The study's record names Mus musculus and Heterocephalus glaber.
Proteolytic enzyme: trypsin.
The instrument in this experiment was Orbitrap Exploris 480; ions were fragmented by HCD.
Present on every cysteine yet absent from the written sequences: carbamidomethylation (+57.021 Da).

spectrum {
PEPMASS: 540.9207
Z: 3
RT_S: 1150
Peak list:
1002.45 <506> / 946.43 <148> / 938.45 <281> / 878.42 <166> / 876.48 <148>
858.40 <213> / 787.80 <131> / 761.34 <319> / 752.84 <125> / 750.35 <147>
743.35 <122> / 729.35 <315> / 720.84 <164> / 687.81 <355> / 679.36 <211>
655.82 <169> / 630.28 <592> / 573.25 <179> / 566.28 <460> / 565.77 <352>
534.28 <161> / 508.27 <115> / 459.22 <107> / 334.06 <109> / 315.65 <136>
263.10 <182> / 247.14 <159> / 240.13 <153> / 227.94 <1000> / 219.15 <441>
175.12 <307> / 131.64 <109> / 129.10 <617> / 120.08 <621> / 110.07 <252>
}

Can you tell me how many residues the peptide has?
Residue count: 14.

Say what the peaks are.
y1 +R = 175.12, y3 +M[+15.9949]H = 459.22, y4 +N = 573.25, y5 +G = 630.28, y5²⁺ = 315.65, y6 +L = 743.35, y7 +D = 858.40, y9 +GS = 1002.45, y10²⁺ +K = 565.77, y12²⁺ +DE = 687.81, y13²⁺ +F = 761.34, b2 +VF = 247.14, y6-CH4SO = 679.36, y9-CH4SO = 938.45, y13-CH4SO²⁺ = 729.35, y13-NH3²⁺ = 752.84, a2 = 219.15, int FD = 263.10, imm. H = 110.07, imm. F = 120.08, y10²⁺ 13C = 566.28

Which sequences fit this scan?
VFDEKGSDLGNM[+15.9949]HR
Chance of being right: 99%

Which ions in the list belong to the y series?
y1, y3, y4, y5, y6, y7, y9, y10, y12 and y13.

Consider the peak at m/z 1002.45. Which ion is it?
m/z 1002.45 is due to y9, that is, the last 9 residues (GSDLGNMHR), charge 1+.

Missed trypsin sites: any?
Yes; the enzyme missed 1, after K5.

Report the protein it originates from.
Translation initiation factor IF-3, mitochondrial (Mtif3, A0AAX6R6H9, Heterocephalus glaber), residues 102 to 115.